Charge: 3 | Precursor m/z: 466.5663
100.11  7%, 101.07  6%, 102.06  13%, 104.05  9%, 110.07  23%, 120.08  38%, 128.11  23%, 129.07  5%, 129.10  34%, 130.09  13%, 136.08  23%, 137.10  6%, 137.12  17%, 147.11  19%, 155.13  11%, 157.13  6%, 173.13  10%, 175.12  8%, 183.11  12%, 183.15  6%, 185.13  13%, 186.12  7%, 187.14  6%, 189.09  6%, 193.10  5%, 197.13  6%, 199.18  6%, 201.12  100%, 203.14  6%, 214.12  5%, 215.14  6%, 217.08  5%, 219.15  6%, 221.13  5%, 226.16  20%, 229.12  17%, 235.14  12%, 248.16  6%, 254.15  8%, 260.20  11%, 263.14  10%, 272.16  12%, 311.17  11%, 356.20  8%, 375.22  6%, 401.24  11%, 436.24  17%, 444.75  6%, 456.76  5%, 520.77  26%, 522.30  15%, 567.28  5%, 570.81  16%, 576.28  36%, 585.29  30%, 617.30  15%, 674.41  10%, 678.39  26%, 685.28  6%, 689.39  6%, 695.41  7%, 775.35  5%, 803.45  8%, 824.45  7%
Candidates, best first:
* DLESEEAKTFTK	99%
Mods: none | Calculated monoisotopic mass: 1396.6722 Da | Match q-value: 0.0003 | Order taken from the database: D1-L2, S4-E5, A7-F10
Peak labels:
- 147.11: y1
- 248.16: y2
- 695.41: y6
- 824.45: y7
- 520.77: y9++
- 585.29: y10++
- 229.12: b2
- 129.10: y1-H2O
- 130.09: y1-NH3
- 576.28: y10-H2O++
- 201.12: a2
- 189.09: internal ES-CO
- 217.08: internal ES
- 102.06: immonium E
- 120.08: immonium F

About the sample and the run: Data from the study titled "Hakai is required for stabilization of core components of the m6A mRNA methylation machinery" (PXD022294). Sample origin: Drosophila melanogaster. Sample details: strain: S2R+; material: cells; silac mix: Hakai knockdown (heavy) vs lacZ control knockdown (light), forward. Digestion of the proteins employed trypsin. Fragmentation: HCD; instrument: Q Exactive Plus.